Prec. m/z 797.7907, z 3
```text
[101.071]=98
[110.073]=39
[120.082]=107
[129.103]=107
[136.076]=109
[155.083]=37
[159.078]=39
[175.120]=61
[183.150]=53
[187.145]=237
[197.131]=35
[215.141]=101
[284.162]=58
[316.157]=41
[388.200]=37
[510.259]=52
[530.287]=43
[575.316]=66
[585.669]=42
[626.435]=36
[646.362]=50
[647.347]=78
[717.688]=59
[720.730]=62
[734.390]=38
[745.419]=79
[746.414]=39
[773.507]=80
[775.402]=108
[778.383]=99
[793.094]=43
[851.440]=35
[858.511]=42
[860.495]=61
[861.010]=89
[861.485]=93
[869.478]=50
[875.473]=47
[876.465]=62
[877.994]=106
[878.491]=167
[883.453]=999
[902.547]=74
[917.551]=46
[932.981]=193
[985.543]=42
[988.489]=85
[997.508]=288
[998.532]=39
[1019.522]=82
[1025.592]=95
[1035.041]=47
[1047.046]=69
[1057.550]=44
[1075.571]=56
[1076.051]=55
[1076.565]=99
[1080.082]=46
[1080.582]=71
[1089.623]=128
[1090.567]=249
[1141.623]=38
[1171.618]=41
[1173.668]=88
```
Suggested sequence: TLQTDLPHALKPFALVAETLGR (high)
Modifications: none; Chemical formula: C109H179N29O31; Monoisotopic mass: 2390.3322 Da; Precursor mass error: +7.6 ppm; Backbone bonds with an ion: 8 of 21; Protein match: siroheme decarboxylase (DEACI_2422, A0A8S0WP75); Location: 207-228; Neutral mass: 2390.350 Da; Stretches of unproven order: T1-L2, Q3-L6, P7-K11, P12-A14, E18-G21
Assigned peaks:
* 175.120 = y1
* 575.316 = y5
* 646.362 = y6
* 745.419 = y7
* 858.511 = y8
* 1173.668 = y11
* 860.495 = y16^2
* 215.141 = b2
* 197.131 = b2-H2O
* 187.145 = a2
* 101.071 = immonium Q
* 110.073 = immonium H
* 120.082 = immonium F

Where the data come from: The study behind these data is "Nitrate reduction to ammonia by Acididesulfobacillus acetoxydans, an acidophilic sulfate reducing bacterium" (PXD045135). The sample was obtained from Acididesulfobacillus acetoxydans. Recorded for this sample: strain: DSM 29876; material: cells; medium: anoxic basal medium with glycerol and yeast extract; time: mid-exponential phase; treatment: nitrate as electron acceptor (20 mM nitrate). Protease for the digest: trypsin. Instrument: Orbitrap Exploris 480 (fragmentation by HCD).